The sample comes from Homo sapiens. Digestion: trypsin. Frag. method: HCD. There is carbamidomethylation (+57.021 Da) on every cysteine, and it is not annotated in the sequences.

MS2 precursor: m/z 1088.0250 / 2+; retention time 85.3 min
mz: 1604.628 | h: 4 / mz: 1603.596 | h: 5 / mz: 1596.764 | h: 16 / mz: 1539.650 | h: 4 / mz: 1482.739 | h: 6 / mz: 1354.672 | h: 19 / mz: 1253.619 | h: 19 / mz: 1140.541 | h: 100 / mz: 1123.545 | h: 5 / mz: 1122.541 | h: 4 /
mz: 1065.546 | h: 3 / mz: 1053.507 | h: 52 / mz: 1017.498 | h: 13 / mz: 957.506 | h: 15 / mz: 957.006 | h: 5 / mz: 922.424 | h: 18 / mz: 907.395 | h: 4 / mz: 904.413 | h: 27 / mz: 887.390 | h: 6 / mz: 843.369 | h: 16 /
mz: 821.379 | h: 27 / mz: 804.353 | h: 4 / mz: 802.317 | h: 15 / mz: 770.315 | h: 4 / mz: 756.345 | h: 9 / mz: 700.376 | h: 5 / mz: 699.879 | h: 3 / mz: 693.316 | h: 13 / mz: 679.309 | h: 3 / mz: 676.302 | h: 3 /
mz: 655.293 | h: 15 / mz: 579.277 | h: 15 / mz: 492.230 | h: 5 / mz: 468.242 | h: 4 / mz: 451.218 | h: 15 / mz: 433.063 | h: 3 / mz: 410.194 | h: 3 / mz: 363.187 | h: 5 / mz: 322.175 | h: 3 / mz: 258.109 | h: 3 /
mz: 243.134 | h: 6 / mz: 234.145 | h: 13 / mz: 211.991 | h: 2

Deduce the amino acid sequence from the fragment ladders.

At charge 2+, a precursor m/z of 1088.0250 gives a neutral mass of 2174.035 Da.

We read the y series from the C-terminus, starting from water plus a proton (19.018):
y2 234.145: +215.127 = a gap (could be K + S, in either order)
y3 363.187: +129.042 = E
y4 492.230: +129.043 = E
y5 655.293: +163.063 = Y
y6 756.345: +101.052 = T
y7 843.369: +87.024 = S
y9 1053.507: +210.138 = a gap (could be L/I + P, in either order)
y10 1140.541: +87.034 = S
y11 1253.619: +113.078 = L/I
y12 1354.672: +101.053 = T
y13 1482.739: +128.067 = Q
y14 1596.764: +114.025 = N
Last y ion to whole peptide (MH+): 578.28 = a gap of unknown composition

The b-ion series, read from the N-terminus, with a start of 1.007 (one proton):
b ion 322.175: +321.168 = a gap of unknown composition
b ion 451.218: +129.043 = E
b ion 579.277: +128.059 = Q
b ion 693.316: +114.039 = N
b ion 821.379: +128.063 = Q
b ion 922.424: +101.045 = T
b ion 1122.541: +200.117 = a gap (could be L/I + S, or T + V, in either order)

Sequence with mass gaps: [gap 321.168]EQNQTLS[gap 210.138]STYEE[gap 215.127]. Leu and Ile weigh the same, so both are written L.

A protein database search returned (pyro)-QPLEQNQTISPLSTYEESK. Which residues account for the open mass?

(pyro)-QPL accounts for the 321.168 gap (calc. 321.169).
PL accounts for the 210.138 gap (calc. 210.137).
SK accounts for the 215.127 gap (calc. 215.127).
The whole peptide comes to 2174.038 Da, against 2174.035 measured.

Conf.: secure
Interpreted peaks: {"234.15": "y2", "243.13": "int LE", "258.11": "int EQ", "322.18": "b3", "363.19": "y3", "451.22": "b4", "468.24": "int PLEQ", "492.23": "y4", "579.28": "b5", "655.29": "y5", "693.32": "b6", "756.35": "y6", "804.35": "b7-NH3", "821.38": "b7", "843.37": "y7", "904.41": "b8-H2O", "922.42": "b8", "1017.50": "b9-H2O", "1053.51": "y9", "1122.54": "b10", "1123.55": "b10 13C", "1140.54": "y10", "1253.62": "y11", "1354.67": "y12", "1482.74": "y13", "1596.76": "y14"}